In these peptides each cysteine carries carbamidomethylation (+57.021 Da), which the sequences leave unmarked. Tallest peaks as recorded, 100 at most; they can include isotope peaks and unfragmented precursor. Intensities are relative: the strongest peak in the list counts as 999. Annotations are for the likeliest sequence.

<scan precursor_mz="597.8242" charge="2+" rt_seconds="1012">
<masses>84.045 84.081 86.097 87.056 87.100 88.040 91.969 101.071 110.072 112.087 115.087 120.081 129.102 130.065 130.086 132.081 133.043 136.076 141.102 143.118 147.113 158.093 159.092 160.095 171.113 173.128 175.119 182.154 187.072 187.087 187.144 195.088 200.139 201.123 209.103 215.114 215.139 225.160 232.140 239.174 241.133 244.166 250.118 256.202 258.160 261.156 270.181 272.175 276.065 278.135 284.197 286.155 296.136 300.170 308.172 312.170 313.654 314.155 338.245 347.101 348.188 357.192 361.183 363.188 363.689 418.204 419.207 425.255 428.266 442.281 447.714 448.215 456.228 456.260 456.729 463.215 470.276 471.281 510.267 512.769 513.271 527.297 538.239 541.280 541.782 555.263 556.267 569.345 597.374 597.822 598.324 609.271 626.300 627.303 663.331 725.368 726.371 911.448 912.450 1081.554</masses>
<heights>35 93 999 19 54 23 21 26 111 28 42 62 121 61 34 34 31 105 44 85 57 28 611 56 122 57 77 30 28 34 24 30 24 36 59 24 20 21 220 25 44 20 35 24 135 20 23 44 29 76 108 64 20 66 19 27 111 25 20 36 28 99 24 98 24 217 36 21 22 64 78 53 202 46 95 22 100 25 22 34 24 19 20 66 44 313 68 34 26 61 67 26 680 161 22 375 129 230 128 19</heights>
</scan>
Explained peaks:
175.119  y1
232.140  y2
361.183  y3
418.204  y4
555.263  y5
278.135  y5++
626.300  y6
313.654  y6++
725.368  y7
363.188  y7++
911.448  y8
456.228  y8++
512.769  y9++
1081.554  y10
541.280  y10++
171.113  b2
284.197  b3
470.276  b4
569.345  b5
158.093  y1-NH3
215.114  y2-NH3
538.239  y5-NH3
609.271  y6-NH3
447.714  y8-NH3++
143.118  a2
256.202  a3
442.281  a4
597.822  p++
187.072  internal GE
195.088  internal HG
209.103  internal AH
258.160  internal WV-CO
272.175  internal IW-CO
286.155  internal WV
300.170  internal IW
308.172  internal VAH
357.192  internal GIW
456.260  internal GIWV
84.045  imm. E-H2O
86.097  imm. L/I
110.072  imm. H
112.087  imm. R-NH3
159.092  imm. W
87.100  imm. L/I isotope
160.095  imm. W isotope
314.155  y6++ isotope
363.689  y7++ isotope
419.207  y4 isotope
448.215  y8-NH3++ isotope
456.729  y8++ isotope
471.281  b4 isotope
513.271  y9++ isotope
541.782  y10++ isotope
556.267  y5 isotope
598.324  p++ isotope
627.303  y6 isotope
726.371  y7 isotope
912.450  y8 isotope
Sequence: LGIWVAHGEGR [very strong, 99%]
Mods: none | Formula: C54H83N17O14 | Theoretical neutral mass: 1193.6305 Da | Precursor error: +2.8 ppm | Explained intensity: 82% | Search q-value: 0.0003 | Neutral mass: 1193.634 Da

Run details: Digested with trypsin. Run on Q Exactive, fragmented with HCD.